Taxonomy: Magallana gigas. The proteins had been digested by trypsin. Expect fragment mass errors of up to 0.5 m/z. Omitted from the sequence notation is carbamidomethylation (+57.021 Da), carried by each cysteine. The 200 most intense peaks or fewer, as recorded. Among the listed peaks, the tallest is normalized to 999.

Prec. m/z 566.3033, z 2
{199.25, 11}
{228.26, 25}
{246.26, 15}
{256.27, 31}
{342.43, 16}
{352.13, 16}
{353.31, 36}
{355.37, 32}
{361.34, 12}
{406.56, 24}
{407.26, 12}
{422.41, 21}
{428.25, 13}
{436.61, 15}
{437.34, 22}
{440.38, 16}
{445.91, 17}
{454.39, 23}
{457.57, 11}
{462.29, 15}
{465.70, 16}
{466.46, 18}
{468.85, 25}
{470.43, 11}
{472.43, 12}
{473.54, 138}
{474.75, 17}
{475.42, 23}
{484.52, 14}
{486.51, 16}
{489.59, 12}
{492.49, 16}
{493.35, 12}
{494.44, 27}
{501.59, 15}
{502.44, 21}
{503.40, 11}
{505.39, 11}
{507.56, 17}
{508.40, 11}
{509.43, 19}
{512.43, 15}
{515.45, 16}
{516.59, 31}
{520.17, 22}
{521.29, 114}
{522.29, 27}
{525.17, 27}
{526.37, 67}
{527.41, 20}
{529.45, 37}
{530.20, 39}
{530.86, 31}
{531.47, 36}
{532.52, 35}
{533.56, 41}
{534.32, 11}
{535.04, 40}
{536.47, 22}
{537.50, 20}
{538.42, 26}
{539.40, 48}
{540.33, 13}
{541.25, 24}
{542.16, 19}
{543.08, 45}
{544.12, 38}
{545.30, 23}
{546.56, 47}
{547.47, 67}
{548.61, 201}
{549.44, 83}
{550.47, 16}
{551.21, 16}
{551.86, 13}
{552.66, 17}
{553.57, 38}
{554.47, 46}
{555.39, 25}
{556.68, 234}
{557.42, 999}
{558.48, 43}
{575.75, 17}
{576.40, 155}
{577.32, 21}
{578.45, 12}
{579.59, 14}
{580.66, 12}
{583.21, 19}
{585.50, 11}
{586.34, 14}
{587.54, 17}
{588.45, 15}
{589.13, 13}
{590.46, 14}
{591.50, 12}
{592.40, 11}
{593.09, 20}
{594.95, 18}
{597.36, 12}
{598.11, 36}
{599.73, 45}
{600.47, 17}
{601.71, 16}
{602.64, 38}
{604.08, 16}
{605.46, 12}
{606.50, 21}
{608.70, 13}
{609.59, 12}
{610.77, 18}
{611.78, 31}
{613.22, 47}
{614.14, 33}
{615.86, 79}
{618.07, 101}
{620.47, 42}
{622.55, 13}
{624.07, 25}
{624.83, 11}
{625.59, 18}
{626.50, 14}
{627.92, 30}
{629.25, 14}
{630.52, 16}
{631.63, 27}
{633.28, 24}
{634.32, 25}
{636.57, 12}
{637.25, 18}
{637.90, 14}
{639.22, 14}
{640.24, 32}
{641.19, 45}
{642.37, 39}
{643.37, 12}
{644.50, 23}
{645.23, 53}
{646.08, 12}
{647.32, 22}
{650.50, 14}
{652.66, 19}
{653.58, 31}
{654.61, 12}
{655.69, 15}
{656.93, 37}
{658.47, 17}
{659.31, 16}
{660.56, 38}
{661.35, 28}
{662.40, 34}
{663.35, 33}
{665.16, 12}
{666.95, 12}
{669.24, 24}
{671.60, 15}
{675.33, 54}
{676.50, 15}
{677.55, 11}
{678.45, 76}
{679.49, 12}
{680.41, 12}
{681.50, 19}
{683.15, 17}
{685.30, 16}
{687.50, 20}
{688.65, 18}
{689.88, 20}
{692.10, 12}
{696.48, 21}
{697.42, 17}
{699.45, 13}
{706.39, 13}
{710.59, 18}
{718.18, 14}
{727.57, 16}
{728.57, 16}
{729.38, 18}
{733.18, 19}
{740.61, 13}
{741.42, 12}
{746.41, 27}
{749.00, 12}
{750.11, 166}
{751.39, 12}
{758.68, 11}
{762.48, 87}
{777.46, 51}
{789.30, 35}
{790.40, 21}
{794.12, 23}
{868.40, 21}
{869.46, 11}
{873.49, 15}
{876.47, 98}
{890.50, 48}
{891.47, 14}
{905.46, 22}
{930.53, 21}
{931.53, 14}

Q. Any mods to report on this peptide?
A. No, none.

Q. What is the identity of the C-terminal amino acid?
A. That is lysine (K).

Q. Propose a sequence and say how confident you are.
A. QIQSVTNDVK - very strong

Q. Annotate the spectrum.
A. p-H2O(2+) (557.42) | y5 (576.40) | y7 (762.48) | y8 (890.50) | b3-NH3 (353.31) | b5-H2O (538.42) | y2-H2O (228.26) | y5 iso1 (577.32) | y8 iso1 (891.47)

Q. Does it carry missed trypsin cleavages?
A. None present.

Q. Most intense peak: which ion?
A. The peak at m/z 557.42 is assigned to p-H2O(2+), which represents the whole peptide after loss of water.

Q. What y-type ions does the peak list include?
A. y5, y7 and y8.